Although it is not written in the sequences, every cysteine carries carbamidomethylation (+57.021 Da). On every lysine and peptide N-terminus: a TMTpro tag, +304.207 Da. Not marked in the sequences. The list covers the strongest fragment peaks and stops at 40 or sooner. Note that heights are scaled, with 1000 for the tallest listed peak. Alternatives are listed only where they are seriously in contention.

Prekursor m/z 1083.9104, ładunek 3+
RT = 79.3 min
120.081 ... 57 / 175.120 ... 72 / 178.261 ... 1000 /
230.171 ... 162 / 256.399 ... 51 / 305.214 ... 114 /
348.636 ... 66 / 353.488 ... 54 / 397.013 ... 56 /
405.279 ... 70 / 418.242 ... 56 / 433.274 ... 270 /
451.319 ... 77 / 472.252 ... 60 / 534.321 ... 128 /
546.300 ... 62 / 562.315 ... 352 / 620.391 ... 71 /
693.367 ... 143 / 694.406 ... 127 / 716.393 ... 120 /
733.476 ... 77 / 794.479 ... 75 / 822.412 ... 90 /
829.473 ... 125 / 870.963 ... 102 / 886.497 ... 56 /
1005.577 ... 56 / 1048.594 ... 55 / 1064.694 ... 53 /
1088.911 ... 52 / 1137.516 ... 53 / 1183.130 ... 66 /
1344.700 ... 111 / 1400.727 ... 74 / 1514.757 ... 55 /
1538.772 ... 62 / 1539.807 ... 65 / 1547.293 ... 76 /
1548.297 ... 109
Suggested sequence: QEPGLGFSFELTEQQKEFQATAR, very strong
Modifications: only the fixed ones
Elemental formula: C133[13C]14H227N33[15N]4O45
Error: +4.0 ppm
Matched intensity: 44%
Bond coverage: 11 of 22
Source protein: Medium-chain specific acyl-CoA dehydrogenase, mitochondrial (Acadm, P45952)
Organism: Mus musculus
Order not fixed by the main ion series: P3-G4, F7-L11, T12-K16, A20-A22
Peak labels:
mz,ion
175.120,y1
418.242,y4
546.300,y5
693.367,y6
822.412,y7
870.963,y12^2+
1344.700,y21^2+
433.274,b1
562.315,b2
716.393,b4
829.473,b5
886.497,b6
1400.727,y22-NH3^2+
405.279,a1
534.321,a2
120.081,imm(F)
305.214,whole tag

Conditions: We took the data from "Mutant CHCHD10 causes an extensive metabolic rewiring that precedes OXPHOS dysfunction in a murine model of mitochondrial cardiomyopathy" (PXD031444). Source species: Mus musculus. Sample details: material: heart. Digestion of the proteins employed trypsin. Data were collected with HCD fragmentation on Orbitrap Fusion Lumos.